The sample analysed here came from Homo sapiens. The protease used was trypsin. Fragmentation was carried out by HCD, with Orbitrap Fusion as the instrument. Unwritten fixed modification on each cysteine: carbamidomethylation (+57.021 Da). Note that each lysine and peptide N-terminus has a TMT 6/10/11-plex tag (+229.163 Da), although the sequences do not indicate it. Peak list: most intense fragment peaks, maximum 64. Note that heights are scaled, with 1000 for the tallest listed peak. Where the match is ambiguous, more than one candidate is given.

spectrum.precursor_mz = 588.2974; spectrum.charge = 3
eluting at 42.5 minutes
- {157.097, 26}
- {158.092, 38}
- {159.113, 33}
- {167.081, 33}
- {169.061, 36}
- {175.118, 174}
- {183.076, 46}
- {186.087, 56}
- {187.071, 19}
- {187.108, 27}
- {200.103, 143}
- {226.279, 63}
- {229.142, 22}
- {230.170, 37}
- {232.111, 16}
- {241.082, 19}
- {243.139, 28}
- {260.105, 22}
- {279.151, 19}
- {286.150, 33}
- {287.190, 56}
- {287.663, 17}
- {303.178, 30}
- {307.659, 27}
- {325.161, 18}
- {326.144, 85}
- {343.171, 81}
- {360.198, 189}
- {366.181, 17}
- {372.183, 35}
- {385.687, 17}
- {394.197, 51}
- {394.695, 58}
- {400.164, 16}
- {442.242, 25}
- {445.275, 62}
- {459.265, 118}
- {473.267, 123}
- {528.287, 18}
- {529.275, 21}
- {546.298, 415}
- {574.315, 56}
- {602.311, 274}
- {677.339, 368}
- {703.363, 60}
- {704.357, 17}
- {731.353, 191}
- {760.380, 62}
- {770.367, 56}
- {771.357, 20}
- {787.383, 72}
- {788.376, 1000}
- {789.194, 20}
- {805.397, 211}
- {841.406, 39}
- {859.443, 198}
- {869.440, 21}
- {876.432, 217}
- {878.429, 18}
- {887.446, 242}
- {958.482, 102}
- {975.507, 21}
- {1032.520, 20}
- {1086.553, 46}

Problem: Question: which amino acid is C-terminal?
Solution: Arginine, R.

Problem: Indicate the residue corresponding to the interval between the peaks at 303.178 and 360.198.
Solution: It works out to 57.020, which fits glycine (G) (residue mass 57.021).

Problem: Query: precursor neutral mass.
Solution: The m/z less the proton mass (1.00728), all multiplied by 3, is 1761.870 Da.

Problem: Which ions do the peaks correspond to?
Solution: 788.376 -> b(5); 546.298 -> y(5); 677.339 -> y(6); 602.311 -> b(3); 887.446 -> b(6); 876.432 -> y(8); 805.397 -> y(7); 859.443 -> a(6); 731.353 -> b(4); 360.198 -> y(3); 175.118 -> y(1); 200.103 -> internal-AQ; 473.267 -> b(2); 459.265 -> y(4); 958.482 -> b(7); 343.171 -> y(3)-NH3; 787.383 -> y(7)-H2O; 760.380 -> a(5); 445.275 -> a(2); 703.363 -> a(4); 770.367 -> b(5)-H2O; 287.190 -> b(1); 186.087 -> internal-GQ; 574.315 -> a(3); 394.197 -> y(7)-H2O++; 158.092 -> y(1)-NH3; 230.170 -> whole tag; 169.061 -> internal-EG-H2O; 286.150 -> y(2)-NH3; 159.113 -> internal-SV-CO; 303.178 -> y(2); 187.108 -> internal-SV; 157.097 -> internal-GV; 442.242 -> y(4)-NH3; 260.105 -> internal-QM; 529.275 -> y(5)-NH3; 869.440 -> b(6)-H2O; 975.507 -> y(9); 1032.520 -> y(10); 187.071 -> internal-EG; 528.287 -> y(5)-H2O; 232.111 -> internal-QM-CO

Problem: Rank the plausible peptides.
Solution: {"GWEEGVAQMSVGQR": "confident, 99%"}